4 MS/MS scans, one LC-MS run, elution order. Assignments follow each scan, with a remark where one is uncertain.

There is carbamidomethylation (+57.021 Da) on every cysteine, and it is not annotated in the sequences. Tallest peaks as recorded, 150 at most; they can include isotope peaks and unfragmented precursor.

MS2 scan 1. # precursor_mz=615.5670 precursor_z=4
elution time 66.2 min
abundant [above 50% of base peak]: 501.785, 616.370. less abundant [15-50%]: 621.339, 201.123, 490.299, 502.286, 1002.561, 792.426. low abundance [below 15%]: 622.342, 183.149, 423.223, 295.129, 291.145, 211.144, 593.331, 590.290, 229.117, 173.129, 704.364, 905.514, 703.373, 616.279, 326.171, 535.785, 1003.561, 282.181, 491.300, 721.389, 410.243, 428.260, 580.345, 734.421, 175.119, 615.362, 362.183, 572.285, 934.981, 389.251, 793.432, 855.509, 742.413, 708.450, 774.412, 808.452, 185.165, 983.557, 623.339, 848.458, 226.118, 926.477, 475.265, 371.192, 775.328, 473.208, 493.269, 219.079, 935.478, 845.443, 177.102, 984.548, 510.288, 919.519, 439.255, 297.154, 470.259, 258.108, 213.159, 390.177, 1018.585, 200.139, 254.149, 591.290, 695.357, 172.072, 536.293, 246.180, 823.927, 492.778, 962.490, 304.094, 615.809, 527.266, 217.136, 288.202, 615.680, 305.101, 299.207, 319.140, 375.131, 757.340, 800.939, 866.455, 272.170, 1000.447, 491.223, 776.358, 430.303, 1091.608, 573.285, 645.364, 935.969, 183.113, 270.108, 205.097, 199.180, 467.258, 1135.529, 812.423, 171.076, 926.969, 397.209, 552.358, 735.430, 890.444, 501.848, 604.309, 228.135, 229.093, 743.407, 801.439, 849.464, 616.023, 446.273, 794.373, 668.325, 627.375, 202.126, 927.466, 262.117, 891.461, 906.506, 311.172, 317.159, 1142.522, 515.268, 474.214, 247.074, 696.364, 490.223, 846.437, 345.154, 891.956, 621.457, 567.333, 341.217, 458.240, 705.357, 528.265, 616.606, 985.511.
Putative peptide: GGGFATVSSAYKEQLNNLMTTLR isolated at M+1 (secure)
Assignments: 175.12 [y1]; 288.20 [y2]; 389.25 [y3]; 490.30 [y4]; 621.34 [y5]; 311.17 [y5 2+]; 734.42 [y6]; 848.46 [y7]; 812.42 [y13 2+]; 891.46 [y15 2+]; 934.98 [y16 2+]; 172.07 [b3]; 319.14 [b4]; 390.18 [b5]; 491.22 [b6]; 590.29 [b7]; 604.31 [y5-NH3]; 572.29 [b7-H2O]; 291.15 [a4]; 362.18 [a5]; 262.12 [int(GGF)]; 371.19 [int(EQL)]; 491.30 [y4 isotope]; 573.29 [b7-H2O isotope]; 591.29 [b7 isotope]; 622.34 [y5 isotope]; 735.43 [y6 isotope]; 849.46 [y7 isotope]; 891.96 [y15 2+ isotope]; 935.48 [y16 2+ isotope]

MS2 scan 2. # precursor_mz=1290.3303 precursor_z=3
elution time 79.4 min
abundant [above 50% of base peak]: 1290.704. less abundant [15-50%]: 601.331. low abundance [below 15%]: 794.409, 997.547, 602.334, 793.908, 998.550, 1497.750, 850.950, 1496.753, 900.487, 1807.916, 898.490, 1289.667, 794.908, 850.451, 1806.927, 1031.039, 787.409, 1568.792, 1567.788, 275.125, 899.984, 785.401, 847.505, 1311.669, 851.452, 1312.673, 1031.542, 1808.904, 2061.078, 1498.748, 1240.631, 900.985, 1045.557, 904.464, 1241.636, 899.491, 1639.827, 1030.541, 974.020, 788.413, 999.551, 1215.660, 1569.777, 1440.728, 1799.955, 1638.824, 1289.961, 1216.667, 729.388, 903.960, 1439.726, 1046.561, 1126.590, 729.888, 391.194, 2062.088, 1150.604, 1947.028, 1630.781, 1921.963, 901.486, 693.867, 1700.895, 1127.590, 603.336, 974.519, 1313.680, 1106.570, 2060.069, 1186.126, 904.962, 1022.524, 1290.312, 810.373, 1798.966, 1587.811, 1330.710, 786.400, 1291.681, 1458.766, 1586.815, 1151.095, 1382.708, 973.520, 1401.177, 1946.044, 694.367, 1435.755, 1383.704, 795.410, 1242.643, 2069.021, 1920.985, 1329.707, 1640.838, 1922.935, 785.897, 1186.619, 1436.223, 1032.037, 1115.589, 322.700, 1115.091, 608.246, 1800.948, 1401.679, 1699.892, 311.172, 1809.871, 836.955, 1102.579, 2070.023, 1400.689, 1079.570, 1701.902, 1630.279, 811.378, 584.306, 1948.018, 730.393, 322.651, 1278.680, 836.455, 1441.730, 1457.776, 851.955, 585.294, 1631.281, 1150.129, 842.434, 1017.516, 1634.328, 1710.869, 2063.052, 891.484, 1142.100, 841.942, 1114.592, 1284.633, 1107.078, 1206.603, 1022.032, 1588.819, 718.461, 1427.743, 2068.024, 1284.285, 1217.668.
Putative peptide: HHPVNSLIFGLNGAEIVFN(+0.98)PAAAGGAANEPLWPIESR isolated at M+2 (favoured); else HHPVNSLIFGLNGAEIVFNPAAAGGAANEPLWPIESR isolated at M+3 (outside chance)
The extra dalton could be deamidation or an isotope peak.
Assignments for the leading candidate: 391.19 [y3]; 601.33 [y5]; 787.41 [y6]; 900.49 [y7]; 997.55 [y8]; 1126.59 [y9]; 1240.63 [y10]; 1311.67 [y11]; 1382.71 [y12]; 1439.73 [y13]; 1496.75 [y14]; 1567.79 [y15]; 1638.82 [y16]; 1806.93 [y18]; 903.96 [y18 2+]; 1921.96 [y19]; 2069.02 [y20]; 275.13 [b2]; 585.29 [b5]; 785.40 [b7]; 898.49 [b8]; 1045.56 [b9]; 1102.58 [b10]; 1215.66 [b11]; 1329.71 [b12]; 693.87 [b13 2+]; 1457.78 [b14]; 729.39 [b14 2+]; 1586.82 [b15]; 793.91 [b15 2+]; 1699.89 [b16]; 850.45 [b16 2+]; 1798.97 [b17]; 899.98 [b17 2+]; 1946.04 [b18]; 973.52 [b18 2+]; 2061.08 [b19]; 1031.04 [b19 2+]; 1079.57 [b20 2+]; 1150.60 [b22 2+]; 1186.13 [b23 2+]; 584.31 [y5-NH3]; 1440.73 [b14-NH3]; 841.94 [b16-NH3 2+]; 1022.52 [b19-NH3 2+]; 1106.57 [b21-NH3 2+]; 1289.67 [p 3+]; 311.17 [int(PVN)]; 602.33 [y5 isotope]; 603.34 [y5 2nd isotope]; 694.37 [b13 2+ isotope]; 729.89 [b14 2+ isotope]; 730.39 [b14 2+ 2nd isotope]; 786.40 [b7 isotope]; 788.41 [y6 isotope]; 794.41 [b15 2+ isotope]; 794.91 [b15 2+ 2nd isotope]; 795.41 [b15 2+ 3rd isotope]; 850.95 [b16 2+ isotope]; 851.45 [b16 2+ 2nd isotope]; 851.96 [b16 2+ 3rd isotope]; 899.49 [b8 isotope]; 901.49 [y7 isotope]; 904.46 [y18 2+ isotope]; 904.96 [y18 2+ 2nd isotope]; 974.02 [b18 2+ isotope]; 974.52 [b18 2+ 2nd isotope]; 998.55 [y8 isotope]; 999.55 [y8 2nd isotope]; 1031.54 [b19 2+ isotope]; 1032.04 [b19 2+ 2nd isotope]; 1046.56 [b9 isotope]; 1107.08 [b21-NH3 2+ isotope]; 1127.59 [y9 isotope]; 1186.62 [b23 2+ isotope]; 1216.67 [b11 isotope]; 1217.67 [b11 2nd isotope]; 1241.64 [y10 isotope]; 1242.64 [y10 2nd isotope]; 1312.67 [y11 isotope]; 1313.68 [y11 2nd isotope]; 1330.71 [b12 isotope]; 1383.70 [y12 isotope]; 1441.73 [b14-NH3 isotope]; 1497.75 [y14 isotope]; 1498.75 [y14 2nd isotope]; 1568.79 [y15 isotope]; 1587.81 [b15 isotope]; 1588.82 [b15 2nd isotope]; 1639.83 [y16 isotope]; 1640.84 [y16 2nd isotope]; 1700.90 [b16 isotope]; 1701.90 [b16 2nd isotope]; 1799.96 [b17 isotope]; 1800.95 [b17 2nd isotope]; 1807.92 [y18 isotope]; 1808.90 [y18 2nd isotope]; 2062.09 [b19 isotope]; 2070.02 [y20 isotope]

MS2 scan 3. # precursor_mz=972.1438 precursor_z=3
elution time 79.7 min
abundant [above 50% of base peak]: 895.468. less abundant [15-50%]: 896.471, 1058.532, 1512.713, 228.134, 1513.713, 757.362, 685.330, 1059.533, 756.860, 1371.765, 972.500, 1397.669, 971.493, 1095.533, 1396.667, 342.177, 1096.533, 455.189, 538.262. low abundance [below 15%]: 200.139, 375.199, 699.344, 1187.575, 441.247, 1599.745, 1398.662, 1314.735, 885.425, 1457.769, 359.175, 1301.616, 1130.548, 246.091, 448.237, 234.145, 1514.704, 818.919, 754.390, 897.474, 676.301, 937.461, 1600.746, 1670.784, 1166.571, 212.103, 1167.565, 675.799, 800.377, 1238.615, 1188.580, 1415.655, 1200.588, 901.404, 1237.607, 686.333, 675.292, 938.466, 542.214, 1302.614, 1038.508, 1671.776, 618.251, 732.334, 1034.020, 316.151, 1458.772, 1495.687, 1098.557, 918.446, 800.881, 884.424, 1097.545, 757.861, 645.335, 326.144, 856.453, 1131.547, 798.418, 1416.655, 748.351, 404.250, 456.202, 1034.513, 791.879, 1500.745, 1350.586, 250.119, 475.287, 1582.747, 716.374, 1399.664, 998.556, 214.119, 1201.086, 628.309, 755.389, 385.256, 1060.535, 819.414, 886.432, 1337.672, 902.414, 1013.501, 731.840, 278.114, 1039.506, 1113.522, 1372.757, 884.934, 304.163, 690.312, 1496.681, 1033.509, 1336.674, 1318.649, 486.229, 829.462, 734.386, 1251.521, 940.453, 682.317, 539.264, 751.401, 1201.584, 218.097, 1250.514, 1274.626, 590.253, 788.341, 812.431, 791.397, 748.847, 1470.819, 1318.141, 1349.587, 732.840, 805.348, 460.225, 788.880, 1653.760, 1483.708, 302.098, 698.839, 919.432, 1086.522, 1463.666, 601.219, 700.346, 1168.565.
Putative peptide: NLNVGFALDEGIASPNNEYPIFYAER isolated at M+1 (secure)
Assignments: 304.16 [y2]; 375.20 [y3]; 538.26 [y4]; 685.33 [y5]; 798.42 [y6]; 895.47 [y7]; 448.24 [y7 2+]; 1058.53 [y8]; 1187.58 [y9]; 1301.62 [y10]; 1415.66 [y11]; 1512.71 [y12]; 756.86 [y12 2+]; 1599.75 [y13]; 800.38 [y13 2+]; 1670.78 [y14]; 228.13 [b2]; 342.18 [b3]; 441.25 [b4]; 645.34 [b6]; 716.37 [b7]; 829.46 [b8]; 1130.55 [b11]; 1495.69 [y12-NH3]; 748.35 [y12-NH3 2+]; 1653.76 [y14-NH3]; 628.31 [b6-NH3]; 699.34 [b7-NH3]; 812.43 [b8-NH3]; 1113.52 [b11-NH3]; 200.14 [a2]; 212.10 [int(PN)]; 214.12 [int(NV)]; 302.10 [int(DEG)]; 326.14 [int(PNN)]; 455.19 [int(PNNE)]; 618.25 [int(PNNEY)]; 539.26 [y4 isotope]; 686.33 [y5 isotope]; 700.35 [b7-NH3 isotope]; 748.85 [y12-NH3 2+ isotope]; 757.36 [y12 2+ isotope]; 757.86 [y12 2+ 2nd isotope]; 800.88 [y13 2+ isotope]; 896.47 [y7 isotope]; 897.47 [y7 2nd isotope]; 1059.53 [y8 isotope]; 1060.54 [y8 2nd isotope]; 1131.55 [b11 isotope]; 1188.58 [y9 isotope]; 1302.61 [y10 isotope]; 1416.66 [y11 isotope]; 1496.68 [y12-NH3 isotope]; 1513.71 [y12 isotope]; 1514.70 [y12 2nd isotope]; 1600.75 [y13 isotope]; 1671.78 [y14 isotope]

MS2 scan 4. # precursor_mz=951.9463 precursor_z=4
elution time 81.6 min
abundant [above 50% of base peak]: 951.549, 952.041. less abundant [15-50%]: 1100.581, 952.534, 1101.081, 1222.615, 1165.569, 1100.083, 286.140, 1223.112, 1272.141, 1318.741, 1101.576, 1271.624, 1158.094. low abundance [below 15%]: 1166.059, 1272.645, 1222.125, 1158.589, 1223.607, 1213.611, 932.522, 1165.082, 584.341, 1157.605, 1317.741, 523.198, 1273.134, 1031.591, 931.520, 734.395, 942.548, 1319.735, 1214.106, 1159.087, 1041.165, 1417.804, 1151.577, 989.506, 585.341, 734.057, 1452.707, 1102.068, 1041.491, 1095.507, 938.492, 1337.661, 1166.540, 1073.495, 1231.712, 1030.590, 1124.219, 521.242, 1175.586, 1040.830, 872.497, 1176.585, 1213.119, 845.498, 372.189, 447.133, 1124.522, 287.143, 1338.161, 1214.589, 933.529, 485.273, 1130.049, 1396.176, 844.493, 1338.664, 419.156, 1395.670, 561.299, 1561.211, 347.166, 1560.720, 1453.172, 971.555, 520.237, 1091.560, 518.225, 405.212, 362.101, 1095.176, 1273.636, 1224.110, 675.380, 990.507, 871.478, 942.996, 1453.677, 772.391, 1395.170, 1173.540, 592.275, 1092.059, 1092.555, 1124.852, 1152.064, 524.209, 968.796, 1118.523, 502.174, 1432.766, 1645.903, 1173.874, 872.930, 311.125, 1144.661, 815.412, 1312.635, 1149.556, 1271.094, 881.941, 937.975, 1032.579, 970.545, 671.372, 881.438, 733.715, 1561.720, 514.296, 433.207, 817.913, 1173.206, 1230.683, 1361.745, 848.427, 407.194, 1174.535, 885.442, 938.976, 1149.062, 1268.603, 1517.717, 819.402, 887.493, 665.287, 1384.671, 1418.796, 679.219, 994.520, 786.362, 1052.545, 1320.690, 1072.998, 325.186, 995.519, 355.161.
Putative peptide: ADVFSYSEDDMVEDPNLIQHLAHWGINIANMEK isolated at M+3 (probable); else ADVFSYSEDDMVEDPN(+0.98)LIQHLAHWGINIANMEK isolated at M+2 (outside chance)
The extra dalton could be deamidation or an isotope peak.
Assignments for the leading candidate: 407.19 [y3]; 521.24 [y4]; 592.28 [y5]; 819.40 [y7]; 989.51 [y9]; 1175.59 [y10]; 1312.64 [y11]; 881.44 [y15 2+]; 937.98 [y16 2+]; 994.52 [y17 2+]; 1100.08 [y19 2+]; 733.72 [y19 3+]; 1157.61 [y20 2+]; 1222.13 [y21 2+]; 1271.62 [y22 2+]; 286.14 [b3]; 433.21 [b4]; 520.24 [b5]; 872.93 [y15-NH3 2+]; 1091.56 [y19-NH3 2+]; 1149.06 [y20-NH3 2+]; 1213.12 [y21-H2O 2+]; 1213.61 [y21-NH3 2+]; 665.29 [b6-H2O]; 405.21 [a4]; 325.19 [int(PNL)]; 362.10 [int(DDM)]; 447.13 [int(SEDD)]; 287.14 [b3 isotope]; 881.94 [y15 2+ isotope]; 990.51 [y9 isotope]; 1092.06 [y19-NH3 2+ isotope]; 1092.56 [y19-NH3 2+ 2nd isotope]; 1100.58 [y19 2+ isotope]; 1101.08 [y19 2+ 2nd isotope]; 1101.58 [y19 2+ 3rd isotope]; 1149.56 [y20-NH3 2+ isotope]; 1176.59 [y10 isotope]; 1214.11 [y21-NH3 2+ isotope]

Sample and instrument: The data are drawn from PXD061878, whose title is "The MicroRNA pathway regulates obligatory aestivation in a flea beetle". The analysed material came from Psylliodes chrysocephalus. The sample: material: whole body, adult females (pool of 4). Protein digestion was performed with trypsin. Data were collected with HCD fragmentation on Q Exactive.